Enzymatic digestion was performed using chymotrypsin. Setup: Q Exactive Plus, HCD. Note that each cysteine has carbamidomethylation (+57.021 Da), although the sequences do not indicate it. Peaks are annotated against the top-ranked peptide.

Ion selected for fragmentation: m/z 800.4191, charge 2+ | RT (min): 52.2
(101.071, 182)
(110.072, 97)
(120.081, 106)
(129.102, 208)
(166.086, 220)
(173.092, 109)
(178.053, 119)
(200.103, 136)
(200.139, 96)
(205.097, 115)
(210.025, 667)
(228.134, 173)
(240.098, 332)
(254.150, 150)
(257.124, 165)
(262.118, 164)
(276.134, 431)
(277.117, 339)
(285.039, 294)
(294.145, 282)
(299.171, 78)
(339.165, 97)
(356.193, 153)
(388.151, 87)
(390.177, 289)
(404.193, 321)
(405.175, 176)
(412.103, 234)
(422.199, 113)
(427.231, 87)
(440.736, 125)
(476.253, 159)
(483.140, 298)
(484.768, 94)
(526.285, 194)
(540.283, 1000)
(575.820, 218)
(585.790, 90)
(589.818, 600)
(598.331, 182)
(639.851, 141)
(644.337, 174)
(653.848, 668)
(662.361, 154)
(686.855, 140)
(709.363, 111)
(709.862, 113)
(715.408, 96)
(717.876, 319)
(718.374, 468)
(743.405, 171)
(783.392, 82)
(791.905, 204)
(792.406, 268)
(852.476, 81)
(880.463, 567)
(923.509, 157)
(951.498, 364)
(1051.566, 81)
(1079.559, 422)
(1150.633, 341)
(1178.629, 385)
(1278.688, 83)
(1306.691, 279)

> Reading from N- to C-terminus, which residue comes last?
Phenylalanine [F].

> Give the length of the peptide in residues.
14 residues long.

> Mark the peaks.
101.071 = Imm-Q; 110.072 = Imm-H; 120.081 = Imm-F; 166.086 = y1; 173.092 = b2; 200.103 = internal AQ; 200.139 = internal QV-CO; 228.134 = internal QV; 254.150 = b3-H2O; 257.124 = internal QQ; 276.134 = y2-H2O; 277.117 = y2-NH3; 294.145 = y2; 299.171 = internal AQV; 356.193 = internal QVQ; 404.193 = y3-H2O; 405.175 = y3-NH3; 422.199 = y3; 427.231 = internal AQVQ; 440.736 = b8^2; 476.253 = b9^2; 540.283 = b10^2; 589.818 = b11^2; 644.337 = b6; 653.848 = b12^2; 709.363 = b13-NH3^2; 709.862 = b13-NH3^2 M+1; 715.408 = a7; 717.876 = b13^2; 718.374 = b13^2 M+1; 743.405 = b7; 791.905 = precursor-NH3^2; 792.406 = precursor-NH3^2 M+1; 880.463 = b8; 923.509 = a9; 951.498 = b9; 1051.566 = a10; 1079.559 = b10; 1150.633 = a11; 1178.629 = b11; 1278.688 = a12; 1306.691 = b12

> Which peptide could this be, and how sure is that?
ATVSERVHAQVQQF
Posterior probability: 0.99
Close rivals: none close

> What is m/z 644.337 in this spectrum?
The peak at m/z 644.337 is the ion b6, which here means the first 6 residues (ATVSER), charge 1+.

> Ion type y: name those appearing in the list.
y1, y2 and y3.

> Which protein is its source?
WASH complex subunit 5 (WASHC5, Q12768), residues 331 to 344.

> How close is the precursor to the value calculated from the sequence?
The mass error is +4.5 ppm, as the calculated m/z is 800.4155.